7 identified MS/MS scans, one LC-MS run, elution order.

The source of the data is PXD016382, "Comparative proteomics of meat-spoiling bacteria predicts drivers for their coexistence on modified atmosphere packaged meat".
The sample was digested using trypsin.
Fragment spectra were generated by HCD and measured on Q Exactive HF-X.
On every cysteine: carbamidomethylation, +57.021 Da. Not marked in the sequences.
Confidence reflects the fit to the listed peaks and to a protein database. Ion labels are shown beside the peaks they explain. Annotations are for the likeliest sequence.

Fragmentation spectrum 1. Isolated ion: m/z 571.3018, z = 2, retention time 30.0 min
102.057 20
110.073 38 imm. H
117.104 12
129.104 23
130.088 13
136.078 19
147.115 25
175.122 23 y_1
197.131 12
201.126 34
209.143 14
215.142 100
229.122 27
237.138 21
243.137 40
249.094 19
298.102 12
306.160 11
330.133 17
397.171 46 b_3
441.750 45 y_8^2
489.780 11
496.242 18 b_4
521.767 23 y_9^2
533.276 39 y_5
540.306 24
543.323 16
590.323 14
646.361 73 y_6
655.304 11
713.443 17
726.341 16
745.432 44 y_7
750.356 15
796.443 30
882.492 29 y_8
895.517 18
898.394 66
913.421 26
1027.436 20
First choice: VCHVIGVSDR (99%)
Mass error: +15.8 ppm
Backbone bonds with an ion: 6 of 9
Precursor neutral mass: 1140.589 Da
Residues the ladder does not order: G6-D9

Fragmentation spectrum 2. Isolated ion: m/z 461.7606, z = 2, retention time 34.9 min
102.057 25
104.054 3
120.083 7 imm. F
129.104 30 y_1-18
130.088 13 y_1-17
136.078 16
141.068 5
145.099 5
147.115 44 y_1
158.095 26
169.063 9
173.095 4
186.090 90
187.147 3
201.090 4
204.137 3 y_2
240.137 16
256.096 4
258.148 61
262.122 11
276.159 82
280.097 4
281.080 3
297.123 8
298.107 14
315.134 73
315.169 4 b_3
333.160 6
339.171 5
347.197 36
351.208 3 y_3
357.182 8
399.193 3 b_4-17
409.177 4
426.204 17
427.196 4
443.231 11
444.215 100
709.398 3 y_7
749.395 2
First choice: VNTTGVFGK (90%)
Mass error: +15.9 ppm
Backbone bonds with an ion: 5 of 8
Precursor neutral mass: 921.507 Da
Residues the ladder does not order: V1-N2, T4-V6

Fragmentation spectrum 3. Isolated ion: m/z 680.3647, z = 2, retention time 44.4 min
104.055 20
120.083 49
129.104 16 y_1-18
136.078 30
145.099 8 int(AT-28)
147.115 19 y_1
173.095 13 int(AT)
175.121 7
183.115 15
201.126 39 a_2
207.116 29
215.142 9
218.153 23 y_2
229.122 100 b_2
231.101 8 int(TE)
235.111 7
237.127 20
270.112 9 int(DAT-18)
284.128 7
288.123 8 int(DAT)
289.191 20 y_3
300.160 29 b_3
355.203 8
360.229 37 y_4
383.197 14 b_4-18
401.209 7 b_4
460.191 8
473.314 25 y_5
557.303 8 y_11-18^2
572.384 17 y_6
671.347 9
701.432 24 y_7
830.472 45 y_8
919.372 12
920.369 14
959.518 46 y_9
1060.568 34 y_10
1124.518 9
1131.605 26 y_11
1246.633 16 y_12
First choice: LDATEEEVIAAAK (99%)
Mass error: +16.1 ppm
Backbone bonds with an ion: 12 of 12
Precursor neutral mass: 1358.715 Da
Residues the ladder does not order: none

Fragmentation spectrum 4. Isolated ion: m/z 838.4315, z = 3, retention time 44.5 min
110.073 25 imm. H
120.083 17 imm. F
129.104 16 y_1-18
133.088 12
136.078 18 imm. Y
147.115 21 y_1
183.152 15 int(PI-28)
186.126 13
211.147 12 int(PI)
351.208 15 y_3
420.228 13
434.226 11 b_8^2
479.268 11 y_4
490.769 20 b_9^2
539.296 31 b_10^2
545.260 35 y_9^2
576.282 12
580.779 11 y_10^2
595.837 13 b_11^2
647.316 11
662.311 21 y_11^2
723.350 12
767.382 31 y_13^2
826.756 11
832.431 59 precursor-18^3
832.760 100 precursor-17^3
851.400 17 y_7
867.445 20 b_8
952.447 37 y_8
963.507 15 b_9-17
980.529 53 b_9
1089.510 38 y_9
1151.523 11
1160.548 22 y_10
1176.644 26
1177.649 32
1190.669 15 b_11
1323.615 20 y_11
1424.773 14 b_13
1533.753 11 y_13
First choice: QGEDRAPILPIYAHTENEQGFK (99%)
Mass error: +15.1 ppm
Backbone bonds with an ion: 11 of 21
Precursor neutral mass: 2512.273 Da
Residues the ladder does not order: Q1-I8, E16-E18, G20-F21

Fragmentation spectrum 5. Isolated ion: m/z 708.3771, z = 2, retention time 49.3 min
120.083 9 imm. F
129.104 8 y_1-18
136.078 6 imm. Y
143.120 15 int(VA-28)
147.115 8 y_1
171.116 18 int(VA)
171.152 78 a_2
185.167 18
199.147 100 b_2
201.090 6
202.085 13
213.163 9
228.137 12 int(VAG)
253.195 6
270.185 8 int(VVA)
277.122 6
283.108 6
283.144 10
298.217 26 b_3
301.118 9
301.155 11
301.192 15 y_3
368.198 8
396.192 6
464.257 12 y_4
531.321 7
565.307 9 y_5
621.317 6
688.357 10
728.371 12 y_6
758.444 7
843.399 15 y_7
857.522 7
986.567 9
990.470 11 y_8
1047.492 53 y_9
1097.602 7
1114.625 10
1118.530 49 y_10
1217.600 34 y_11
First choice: VVVAGFDYTYGPK (99%)
Mass error: +18.6 ppm
Backbone bonds with an ion: 10 of 12
Precursor neutral mass: 1414.740 Da
Residues the ladder does not order: G11-P12

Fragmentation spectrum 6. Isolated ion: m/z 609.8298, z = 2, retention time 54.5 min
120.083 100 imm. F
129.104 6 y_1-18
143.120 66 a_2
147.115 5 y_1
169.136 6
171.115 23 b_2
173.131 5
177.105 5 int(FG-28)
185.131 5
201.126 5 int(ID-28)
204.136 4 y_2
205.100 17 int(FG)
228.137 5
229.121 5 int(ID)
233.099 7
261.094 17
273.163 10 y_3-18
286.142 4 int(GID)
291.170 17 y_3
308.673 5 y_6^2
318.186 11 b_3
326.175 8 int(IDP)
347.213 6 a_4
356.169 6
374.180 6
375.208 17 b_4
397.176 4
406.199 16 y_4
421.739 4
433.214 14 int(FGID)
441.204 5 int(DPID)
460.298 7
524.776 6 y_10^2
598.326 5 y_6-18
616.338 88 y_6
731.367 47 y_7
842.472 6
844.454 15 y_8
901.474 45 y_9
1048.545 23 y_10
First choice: GIFGIDPIDSGK (99%)
Mass error: +13.0 ppm
Backbone bonds with an ion: 9 of 11
Precursor neutral mass: 1217.645 Da
Residues the ladder does not order: G1-I2, P7-I8

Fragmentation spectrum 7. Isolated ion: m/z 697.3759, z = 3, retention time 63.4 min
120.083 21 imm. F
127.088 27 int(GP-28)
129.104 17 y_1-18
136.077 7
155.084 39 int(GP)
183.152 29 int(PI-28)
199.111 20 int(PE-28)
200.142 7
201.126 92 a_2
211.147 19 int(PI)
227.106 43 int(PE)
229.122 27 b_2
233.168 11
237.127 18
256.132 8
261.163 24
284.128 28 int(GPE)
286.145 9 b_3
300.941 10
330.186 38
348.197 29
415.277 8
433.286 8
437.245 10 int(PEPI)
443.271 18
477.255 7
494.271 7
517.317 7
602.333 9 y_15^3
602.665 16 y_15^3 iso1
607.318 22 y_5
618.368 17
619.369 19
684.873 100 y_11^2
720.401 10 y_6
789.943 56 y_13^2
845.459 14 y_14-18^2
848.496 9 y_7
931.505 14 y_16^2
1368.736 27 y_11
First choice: DLGPEPIPEFFKLPEFSK (90%)
Mass error: +13.7 ppm
Backbone bonds with an ion: 7 of 17
Precursor neutral mass: 2089.106 Da
Residues the ladder does not order: D1-L2, P4-E5, P6-I7, P8-F11, P14-K18